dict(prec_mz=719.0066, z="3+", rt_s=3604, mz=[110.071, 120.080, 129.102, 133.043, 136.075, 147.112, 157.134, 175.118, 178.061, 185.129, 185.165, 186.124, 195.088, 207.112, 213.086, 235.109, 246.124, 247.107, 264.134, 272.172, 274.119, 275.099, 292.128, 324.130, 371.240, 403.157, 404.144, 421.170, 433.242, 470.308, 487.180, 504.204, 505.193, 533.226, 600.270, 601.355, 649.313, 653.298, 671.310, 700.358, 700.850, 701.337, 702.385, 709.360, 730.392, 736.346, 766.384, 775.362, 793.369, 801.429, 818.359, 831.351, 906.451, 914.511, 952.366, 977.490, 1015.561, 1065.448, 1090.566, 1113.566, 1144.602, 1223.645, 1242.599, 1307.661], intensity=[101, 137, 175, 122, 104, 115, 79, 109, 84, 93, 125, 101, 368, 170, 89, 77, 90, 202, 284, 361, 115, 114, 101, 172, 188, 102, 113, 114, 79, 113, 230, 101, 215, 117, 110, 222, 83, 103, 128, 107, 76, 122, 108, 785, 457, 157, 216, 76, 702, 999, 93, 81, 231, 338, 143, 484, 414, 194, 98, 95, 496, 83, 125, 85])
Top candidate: SFC[Carbamidomethyl]SMAGPNLIAIGSSESAQK
ID confidence: almost certain, 99%
Other possibilities: none found
Modified residues: carbamidomethylation on C3
Mass error: -4.9 ppm
Cleavages seen: 10 of 20
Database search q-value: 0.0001
Order not shown by the fragments: S1-F2, C3-N9, S16-E17, S18-Q20
Ions assigned: 120.080 F immonium, 129.102 y1-H2O, 133.043 C(cam) immonium, 147.112 y1, 207.112 a2, 235.109 b2, 433.242 y4, 649.313 y6, 736.346 y7, 775.362 y8-H2O, 793.369 y8, 906.451 y9, 952.366 b9, 977.490 y10, 1065.448 b10, 1090.566 y11
Apparently also in the isolation window: QYETLAEMVVPR (2+, m/z 718.36): 175.118 y1, 272.172 y2, 292.128 b2, 371.240 y3, 421.170 b3, 470.308 y4, 730.392 y6, 801.429 y7, 914.511 y8, 1015.561 y9, 1144.602 y10, 1307.661 y11

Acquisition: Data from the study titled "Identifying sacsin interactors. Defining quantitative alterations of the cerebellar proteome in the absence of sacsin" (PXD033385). The study's record names Homo sapiens and Mus musculus. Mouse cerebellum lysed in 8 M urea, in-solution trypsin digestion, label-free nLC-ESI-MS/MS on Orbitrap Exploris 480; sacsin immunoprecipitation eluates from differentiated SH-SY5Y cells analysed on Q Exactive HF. Recorded for this sample: strain: C57BL/6; material: cerebellum; genotype: wild type; extract: whole tissue lysate (8 M urea); method: Orbitrap Exploris 480. Digestion: trypsin. Spectra were acquired by HCD fragmentation.